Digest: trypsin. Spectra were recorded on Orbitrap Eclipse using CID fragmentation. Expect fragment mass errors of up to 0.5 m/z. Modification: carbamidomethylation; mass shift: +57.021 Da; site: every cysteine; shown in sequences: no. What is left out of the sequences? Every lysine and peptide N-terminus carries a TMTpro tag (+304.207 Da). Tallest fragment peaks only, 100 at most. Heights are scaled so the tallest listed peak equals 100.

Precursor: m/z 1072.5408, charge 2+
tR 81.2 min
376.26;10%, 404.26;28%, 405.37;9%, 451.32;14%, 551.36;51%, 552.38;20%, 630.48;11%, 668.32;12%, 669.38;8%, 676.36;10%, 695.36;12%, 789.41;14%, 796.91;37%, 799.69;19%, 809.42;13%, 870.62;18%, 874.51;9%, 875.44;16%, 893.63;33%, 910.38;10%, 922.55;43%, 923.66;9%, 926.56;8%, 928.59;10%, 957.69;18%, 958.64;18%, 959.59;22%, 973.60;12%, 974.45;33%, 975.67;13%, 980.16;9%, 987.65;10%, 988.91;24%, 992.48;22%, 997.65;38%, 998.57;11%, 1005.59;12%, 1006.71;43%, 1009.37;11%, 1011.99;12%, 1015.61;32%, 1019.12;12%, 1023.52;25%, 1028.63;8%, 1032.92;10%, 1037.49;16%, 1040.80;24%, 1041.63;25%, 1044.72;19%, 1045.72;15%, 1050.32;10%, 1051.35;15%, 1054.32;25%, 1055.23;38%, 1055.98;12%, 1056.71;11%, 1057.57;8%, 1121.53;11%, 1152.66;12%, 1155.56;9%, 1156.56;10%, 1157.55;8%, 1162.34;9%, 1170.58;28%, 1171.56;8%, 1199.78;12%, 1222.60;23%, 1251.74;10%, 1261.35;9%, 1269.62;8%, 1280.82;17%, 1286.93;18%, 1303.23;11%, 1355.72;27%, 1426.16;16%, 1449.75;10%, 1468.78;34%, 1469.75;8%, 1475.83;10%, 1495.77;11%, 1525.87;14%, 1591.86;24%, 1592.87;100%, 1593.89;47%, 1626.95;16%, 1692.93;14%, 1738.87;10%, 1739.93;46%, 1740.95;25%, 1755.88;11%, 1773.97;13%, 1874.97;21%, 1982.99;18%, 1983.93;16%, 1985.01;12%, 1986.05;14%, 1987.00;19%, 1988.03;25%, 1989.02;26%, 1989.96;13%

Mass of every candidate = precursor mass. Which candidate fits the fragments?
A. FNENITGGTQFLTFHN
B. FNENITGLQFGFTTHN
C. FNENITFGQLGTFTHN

The answer is FNENITFGQLGTFTHN, option C. Per candidate, the matched b and y ions number 13 for A, 16 for B and 20 for C.

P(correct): 99%
Peak assignments: 668.32 y12^2, 676.36 y6, 695.36 b3, 789.41 y7, 809.42 b4, 922.55 b5, 923.66 b5 isotope, 974.45 y9, 1005.59 b6-H2O, 1006.71 b15^2, 1023.52 b6, 1121.53 y10, 1152.66 b7-H2O, 1170.58 b7, 1171.56 b7 isotope, 1222.60 y11, 1355.72 b9, 1449.75 y13, 1468.78 b10, 1469.75 b10 isotope, 1525.87 b11, 1626.95 b12, 1692.93 y15, 1755.88 b13-H2O, 1773.97 b13, 1874.97 b14